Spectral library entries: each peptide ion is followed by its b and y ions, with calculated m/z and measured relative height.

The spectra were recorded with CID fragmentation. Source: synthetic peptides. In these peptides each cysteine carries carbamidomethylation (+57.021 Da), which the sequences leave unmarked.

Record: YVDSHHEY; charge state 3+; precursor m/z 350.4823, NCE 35
182.0812, 4 y1
263.1390, 8 b2
293.1244, 6 y4++
336.6404, 28 y5++
370.1616, 4 b6++
378.1660, 7 b3
394.1539, 66 y6++
434.6828, 13 b7++
443.6881, 100 y7++
448.1827, 2 y3
672.2736, 1 y5

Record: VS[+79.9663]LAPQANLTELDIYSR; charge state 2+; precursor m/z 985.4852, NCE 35
380.1581, 3 b3
425.2143, 20 y3
451.1952, 12 b4
538.2984, 19 y4
653.3253, 20 y5
676.3066, 1 b6
747.3437, 3 b7
760.3912, 100 y13++
766.4094, 17 y6
795.9097, 16 y14++
852.4518, 5 y15++
861.3866, 2 b8
895.4520, 14 y7
935.9509, 2 y16++
974.4707, 2 b9
996.4996, 26 y8
1075.5183, 1 b10
1109.5837, 11 y9
1204.5609, 2 b11
1223.6266, 16 y10
1294.6637, 12 y11
1317.6450, 2 b12
1422.7223, 2 y12
1432.6720, 4 b13
1519.7751, 68 y13
1545.7560, 4 b14
1590.8123, 3 y14
1708.8193, 1 b15

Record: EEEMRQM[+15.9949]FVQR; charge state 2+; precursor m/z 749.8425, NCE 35
556.2786, 100 y8++
620.7999, 100 y9++
675.2767, 25 b5
685.3212, 100 y10++

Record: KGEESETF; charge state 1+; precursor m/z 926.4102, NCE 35
315.1663, 6 b3
444.2089, 12 b4
483.2086, 3 y4
531.2409, 17 b5
660.2835, 57 b6
741.2938, 2 y6
761.3312, 100 b7
798.3152, 9 y7

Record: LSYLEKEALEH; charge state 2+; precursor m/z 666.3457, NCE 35
285.1194, 13 y2
364.1867, 21 b3
398.2034, 13 y3
428.2140, 3 y7++
432.2291, 3 b7++
467.7477, 8 b8++
469.2405, 24 y4
477.2708, 8 b4
484.7560, 21 y8++
524.2897, 11 b9++
566.2877, 87 y9++
598.2831, 55 y5
606.3134, 21 b5
609.8037, 100 y10++
726.3781, 66 y6
734.4083, 11 b6
855.4207, 95 y7
863.4509, 21 b7
934.4880, 29 b8
968.5048, 55 y8
1047.5721, 32 b9
1131.5681, 21 y9
1176.6146, 79 b10
1218.6001, 3 y10

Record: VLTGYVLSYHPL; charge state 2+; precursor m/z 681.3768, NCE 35
213.1598, 3 b2
229.1547, 12 y2
314.2074, 5 b3
365.2001, 1 y6++
366.2136, 14 y3
371.2289, 2 b4
414.7343, 1 y7++
496.2660, 2 y8++
524.7767, 3 y9++
529.2769, 22 y4
534.2922, 17 b5
567.3031, 4 b10++
575.3006, 18 y10++
615.8295, 18 b11++
616.3090, 100 y5
631.8426, 8 y11++
633.3607, 28 b6
729.3930, 50 y6
746.4447, 43 b7
828.4614, 31 y7
833.4767, 12 b8
991.5247, 10 y8
996.5400, 17 b9
1048.5463, 16 y9
1133.5990, 30 b10
1149.5939, 33 y10

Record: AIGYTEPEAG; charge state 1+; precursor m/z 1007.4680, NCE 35
373.1718, 27 y4
405.2133, 1 b4
502.2144, 3 y5
603.2620, 8 y6
635.3035, 53 b6
732.3563, 3 b7
766.3254, 6 y7
823.3469, 20 y8
861.3989, 16 b8
932.4360, 100 b9
936.4309, 2 y9

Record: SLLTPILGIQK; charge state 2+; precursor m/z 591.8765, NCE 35
201.1234, 10 b2
275.1714, 2 y2
314.2074, 13 b3
384.7525, 15 y7++
388.2554, 2 y3
415.2551, 40 b4
435.2764, 5 y8++
445.2769, 11 y4
491.8184, 12 y9++
548.3604, 1 y10++
558.3610, 6 y5
625.3920, 2 b6
738.4760, 5 b7
768.4978, 100 y7
869.5455, 34 y8
908.5815, 2 b9
982.6295, 18 y9
1036.6401, 3 b10